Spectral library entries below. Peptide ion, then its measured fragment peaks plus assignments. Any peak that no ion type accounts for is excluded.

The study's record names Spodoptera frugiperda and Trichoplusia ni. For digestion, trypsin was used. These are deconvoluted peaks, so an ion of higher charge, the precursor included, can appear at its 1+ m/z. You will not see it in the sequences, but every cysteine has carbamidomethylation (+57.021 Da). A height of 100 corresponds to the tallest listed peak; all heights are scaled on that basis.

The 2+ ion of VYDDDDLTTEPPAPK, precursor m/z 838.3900
129.102	14	y(1)-H2O
130.086	8	y(1)-NH3
136.076	58	imm. Y
147.113	16	y(1)
235.144	44	a(2)
244.166	21	y(2)
263.139	9	b(2)
266.150	18	internal PPA
279.099	6	internal YD
344.144	6	internal DDL
346.087	7	internal DDD
394.122	6	internal YDD
412.255	9	y(4)
461.115	8	internal DDDD
509.308	100	y(5)
739.398	8	y(7)
953.531	6	y(9)
1298.609	6	y(12)
1413.636	8	y(13)
Reliability: near certain

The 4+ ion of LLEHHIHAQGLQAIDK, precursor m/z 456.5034
110.072	63	imm. H
129.102	68	y(1)-H2O
130.086	55	y(1)-NH3
147.113	94	y(1)
199.180	42	a(2)
227.175	16	b(2)
262.140	100	y(2)
375.225	80	y(3)
446.261	42	y(4)
557.293	36	y(5)-NH3
602.339	17	a(5)
630.336	23	b(5)
743.421	21	b(6)
852.487	36	a(7)
880.480	45	b(7)
951.515	25	b(8)
1079.574	36	b(9)
1136.596	71	b(10)
Reliability: near certain

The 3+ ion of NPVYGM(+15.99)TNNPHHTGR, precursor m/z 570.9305
110.072	26	imm. H
136.076	31	imm. Y
169.133	63	internal PV-CO
175.119	19	y(1)
184.108	14	a(2)
195.077	17	b(2)-NH3
197.128	15	internal PV
212.103	21	b(2)
293.162	15	b(3)-H2O
294.145	97	b(3)-NH3
311.172	63	b(3)
333.189	24	y(3)
470.248	85	y(4)
607.309	22	y(5)
619.277	19	y(11)++
700.809	20	y(12)++
704.359	100	y(6)
1173.544	39	y(11)-CH4SO
Reliability: near certain

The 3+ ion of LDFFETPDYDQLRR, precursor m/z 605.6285
120.081	100	imm. F
136.076	11	imm. Y
175.119	24	y(1)
201.123	17	a(2)
213.087	7	internal PD
229.118	20	b(2)
235.108	7	internal DF-CO
249.124	7	internal FE-CO
263.103	6	internal DF
267.149	18	internal FF-CO
277.118	11	internal FE
295.143	6	internal FF
491.177	6	internal PDYD
572.363	26	y(4)
833.429	5	y(6)-NH3
850.453	52	y(6)
948.454	5	y(7)-NH3
965.483	5	y(7)
1045.507	17	y(8)-NH3
1062.534	31	y(8)
1146.559	5	y(9)-NH3
1163.581	25	y(9)
1274.611	14	y(10)-H2O
1292.620	22	y(10)
1439.692	23	y(11)
1586.757	19	y(12)
1701.786	11	y(13)
Reliability: near certain

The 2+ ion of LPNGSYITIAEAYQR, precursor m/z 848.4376
136.075	12	imm. Y
158.092	8	y(1)-NH3
175.119	23	y(1)
183.149	28	a(2)
211.144	17	b(2)
212.103	33	internal PN
269.124	34	internal PNG
356.156	16	internal PNGS
382.208	8	b(4)
519.219	9	internal PNGSY
537.277	30	y(4)
604.308	17	a(6)
615.278	7	b(6)-NH3
632.303	11	b(6)
666.320	16	y(5)
737.356	49	y(6)
850.440	33	y(7)
951.487	100	y(8)
1064.572	57	y(9)
1227.635	40	y(10)
1314.668	18	y(11)
1371.688	34	y(12)
1485.731	37	y(13)
1582.786	11	y(14)
1695.870	9	p
Reliability: near certain

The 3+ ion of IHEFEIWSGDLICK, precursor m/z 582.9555
110.072	24	imm. H
120.081	29	imm. F
129.102	40	y(1)-H2O
130.086	32	y(1)-NH3
147.113	27	y(1)
159.092	100	imm. W
251.150	28	b(2)
260.087	14	internal SGD
307.143	52	y(2)
380.192	24	b(3)
420.228	13	y(3)
656.302	33	b(5)
705.364	25	y(6)
769.385	15	b(6)
792.391	27	y(7)
Reliability: near certain